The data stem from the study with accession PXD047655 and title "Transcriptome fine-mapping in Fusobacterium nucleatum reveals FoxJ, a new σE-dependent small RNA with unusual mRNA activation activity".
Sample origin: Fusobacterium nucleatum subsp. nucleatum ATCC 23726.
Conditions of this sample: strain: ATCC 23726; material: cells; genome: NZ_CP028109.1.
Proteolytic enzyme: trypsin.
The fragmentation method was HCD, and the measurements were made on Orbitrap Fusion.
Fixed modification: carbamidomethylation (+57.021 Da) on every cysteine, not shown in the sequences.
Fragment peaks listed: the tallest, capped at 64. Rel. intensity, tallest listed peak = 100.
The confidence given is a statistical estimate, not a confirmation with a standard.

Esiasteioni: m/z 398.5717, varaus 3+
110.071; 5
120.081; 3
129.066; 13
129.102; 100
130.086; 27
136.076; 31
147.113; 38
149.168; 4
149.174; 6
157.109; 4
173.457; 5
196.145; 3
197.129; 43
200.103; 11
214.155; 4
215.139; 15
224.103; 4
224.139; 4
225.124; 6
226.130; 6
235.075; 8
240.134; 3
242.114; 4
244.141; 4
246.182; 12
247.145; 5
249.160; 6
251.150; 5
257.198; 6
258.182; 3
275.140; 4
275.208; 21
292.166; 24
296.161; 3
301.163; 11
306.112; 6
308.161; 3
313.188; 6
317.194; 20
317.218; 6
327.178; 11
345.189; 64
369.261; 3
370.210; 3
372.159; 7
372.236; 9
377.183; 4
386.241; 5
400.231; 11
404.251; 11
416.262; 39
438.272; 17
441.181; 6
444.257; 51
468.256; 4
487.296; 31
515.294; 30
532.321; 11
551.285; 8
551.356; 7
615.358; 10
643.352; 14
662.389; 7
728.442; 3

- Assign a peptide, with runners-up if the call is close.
  RSTVAQIYKK
Estimated confidence: 99%
Other possibilities: n/a

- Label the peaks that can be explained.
  y1-18	129.102
y1-17	130.086
imm Y	136.076
y1	147.113
internal AQ	200.103
b2-18	226.130
b2	244.141
y2-18	257.198
y2-17	258.182
y2	275.208
internal YK	292.166
internal AQI	313.188
a3	317.194
b3-18	327.178
b3	345.189
b7-17^2+	370.210
a4	416.262
y3	438.272
b4	444.257
a5	487.296
b5	515.294
y4	551.356
a6	615.358
b6	643.352
y5-17	662.389

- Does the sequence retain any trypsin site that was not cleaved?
  No cut occurred after R1 and K9, so the count is 2.

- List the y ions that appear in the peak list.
  y1, y2, y3 and y4.

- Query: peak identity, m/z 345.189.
  The peak at m/z 345.189 is b3: the first 3 residues (RST), charge 1+.